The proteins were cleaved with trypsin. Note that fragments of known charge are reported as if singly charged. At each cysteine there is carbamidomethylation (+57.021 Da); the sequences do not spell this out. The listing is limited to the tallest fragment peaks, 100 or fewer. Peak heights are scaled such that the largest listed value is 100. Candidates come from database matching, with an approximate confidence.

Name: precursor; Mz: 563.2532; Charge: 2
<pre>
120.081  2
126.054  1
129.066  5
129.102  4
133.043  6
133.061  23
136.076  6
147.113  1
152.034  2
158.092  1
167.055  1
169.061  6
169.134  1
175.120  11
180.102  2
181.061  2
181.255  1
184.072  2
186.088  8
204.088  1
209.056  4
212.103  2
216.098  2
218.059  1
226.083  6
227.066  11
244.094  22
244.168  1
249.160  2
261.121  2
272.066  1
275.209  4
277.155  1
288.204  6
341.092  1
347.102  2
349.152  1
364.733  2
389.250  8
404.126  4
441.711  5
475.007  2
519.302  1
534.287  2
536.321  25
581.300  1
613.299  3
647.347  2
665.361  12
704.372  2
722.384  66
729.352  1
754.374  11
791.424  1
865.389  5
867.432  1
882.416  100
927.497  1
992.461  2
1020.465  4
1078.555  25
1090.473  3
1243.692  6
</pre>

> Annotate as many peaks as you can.
immonium F = 120.081 | immonium C(cam) = 133.043 | y1-NH3 = 158.092 | y1 = 175.120 | a2 = 216.098 | int. CG = 218.059 | b2-H2O = 226.083 | b2-NH3 = 227.066 | b2 = 244.094 | y2 = 288.204 | int. CGE = 347.102 | y3 = 389.250 | b3 = 404.126 | y7++ = 441.711 | y4 = 536.321 | y5-H2O = 647.347 | y5 = 665.361 | y6-H2O = 704.372 | y6 = 722.384 | y7-NH3 = 865.389 | y7 = 882.416 | y8-H2O = 992.461

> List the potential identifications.
DQCGEFTLR 99%

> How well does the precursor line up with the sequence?
m/z calculated: 563.2533. Resulting error: -0.2 ppm.

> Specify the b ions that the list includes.
b2 and b3.